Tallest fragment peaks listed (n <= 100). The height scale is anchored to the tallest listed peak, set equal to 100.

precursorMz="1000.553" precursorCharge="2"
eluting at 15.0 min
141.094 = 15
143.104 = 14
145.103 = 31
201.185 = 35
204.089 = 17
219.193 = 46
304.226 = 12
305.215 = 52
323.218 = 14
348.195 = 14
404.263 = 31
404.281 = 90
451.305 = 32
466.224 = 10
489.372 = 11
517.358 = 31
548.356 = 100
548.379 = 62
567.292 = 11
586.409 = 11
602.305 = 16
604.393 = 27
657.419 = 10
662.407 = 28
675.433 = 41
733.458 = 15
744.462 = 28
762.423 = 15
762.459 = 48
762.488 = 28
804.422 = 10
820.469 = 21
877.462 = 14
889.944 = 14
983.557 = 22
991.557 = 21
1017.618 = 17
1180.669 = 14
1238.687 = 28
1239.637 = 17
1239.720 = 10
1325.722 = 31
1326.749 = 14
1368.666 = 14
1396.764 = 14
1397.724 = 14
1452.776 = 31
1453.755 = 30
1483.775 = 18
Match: (+304.21)-VLSASPSAYSANPK(+304.21) - almost certain, 99%
PTMs: an iTRAQ 8-plex tag on the N-terminus and an iTRAQ 8-plex tag on K14
Chemical formula: C75[13C]14H146N22[15N]2O27
Calculated monoisotopic mass: 1999.1200 Da
Explained intensity: 52%
From protein: Dolichyl-diphosphooligosaccharide--protein glycosyltransferase 48 kDa subunit (Ahy_B03g068147, A0A445A8R7)
Organism: Arachis hypogaea
Order not shown by the fragments: P6-A8, P13-K14
Fragment annotation: 404.281 is b(1), 548.379 is y(2), 305.215 is cleaved tag, 762.459 is b(5), 675.433 is b(4), 1452.776 is b(12), 517.358 is b(2), 1325.722 is y(10), 1238.687 is y(9), 662.407 is y(3), 744.462 is b(5)-H2O, 604.393 is b(3), 983.557 is y(6), 820.469 is y(5), 991.557 is p-H2O(2+), 1483.775 is y(12), 733.458 is y(4), 1180.669 is b(9), 1396.764 is y(11), 489.372 is a(2), 657.419 is b(4)-H2O

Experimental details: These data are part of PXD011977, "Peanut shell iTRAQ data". Sample organism: Arachis hypogaea. The sample: run type: fraction series; material: shell; extract: high-pH reversed-phase peptide fraction; itraq channels: mixed treatment conditions. Proteins were subjected to digestion with trypsin. Acquisition was done on TripleTOF 5600.